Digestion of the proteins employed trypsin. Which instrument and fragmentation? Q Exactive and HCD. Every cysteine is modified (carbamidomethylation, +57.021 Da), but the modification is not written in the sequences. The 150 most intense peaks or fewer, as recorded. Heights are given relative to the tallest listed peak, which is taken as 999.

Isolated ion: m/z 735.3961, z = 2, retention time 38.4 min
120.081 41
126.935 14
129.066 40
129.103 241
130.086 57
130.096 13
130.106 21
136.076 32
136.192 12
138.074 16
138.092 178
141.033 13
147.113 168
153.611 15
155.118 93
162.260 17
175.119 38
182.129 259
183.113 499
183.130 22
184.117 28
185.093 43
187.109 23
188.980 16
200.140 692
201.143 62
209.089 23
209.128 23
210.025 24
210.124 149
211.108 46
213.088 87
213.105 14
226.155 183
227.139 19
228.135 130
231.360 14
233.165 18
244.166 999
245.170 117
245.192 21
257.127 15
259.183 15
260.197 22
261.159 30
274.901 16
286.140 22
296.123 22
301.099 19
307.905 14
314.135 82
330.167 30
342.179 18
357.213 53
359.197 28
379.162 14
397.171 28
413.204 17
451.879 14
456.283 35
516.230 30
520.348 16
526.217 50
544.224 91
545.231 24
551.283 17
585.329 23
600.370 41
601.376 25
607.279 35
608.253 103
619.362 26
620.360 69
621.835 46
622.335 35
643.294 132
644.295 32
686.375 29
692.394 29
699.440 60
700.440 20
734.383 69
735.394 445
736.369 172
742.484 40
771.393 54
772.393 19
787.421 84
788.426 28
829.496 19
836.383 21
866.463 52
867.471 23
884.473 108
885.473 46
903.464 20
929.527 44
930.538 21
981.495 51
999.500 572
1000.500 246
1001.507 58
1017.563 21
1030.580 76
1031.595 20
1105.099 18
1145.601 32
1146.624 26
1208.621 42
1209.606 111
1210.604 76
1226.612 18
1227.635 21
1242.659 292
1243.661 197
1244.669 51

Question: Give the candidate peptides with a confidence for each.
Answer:
1. QVPDTTEVKIDPK (99%)

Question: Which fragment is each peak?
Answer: y1 at 147.113, y2 at 244.166, y3 at 359.197, y5 at 600.370, y6 at 699.440, y8 at 929.527, y9 at 1030.580, y10 at 1145.601, y11 at 1242.659, y11++ at 621.835, b2 at 228.135, b11 at 1226.612, y1-H2O at 129.103, y1-NH3 at 130.086, y2-H2O at 226.155, y2-NH3 at 227.139, b2-H2O at 210.124, b2-NH3 at 211.108, b9-NH3 at 981.495, b11-H2O at 1208.621, b11-NH3 at 1209.606, a2 at 200.140, precursor++ at 735.394, PD-CO internal at 185.093, PD internal at 213.088, PDT-H2O internal at 296.123, PDT internal at 314.135, TEV internal at 330.167, EVK internal at 357.213, VPDT internal at 413.204, VKID internal at 456.283, PDTTE internal at 544.224, PDTTEV internal at 643.294, y1-H2O M+1 at 130.106, a2 M+1 at 201.143, y2 M+1 at 245.170, PDTTE internal M+1 at 545.231, y5 M+1 at 601.376, y11++ M+1 at 622.335, PDTTEV internal M+1 at 644.295, y6 M+1 at 700.440, y8 M+1 at 930.538, b11-NH3 M+1 at 1210.604, y11 M+1 at 1243.661, y11 M+2 at 1244.669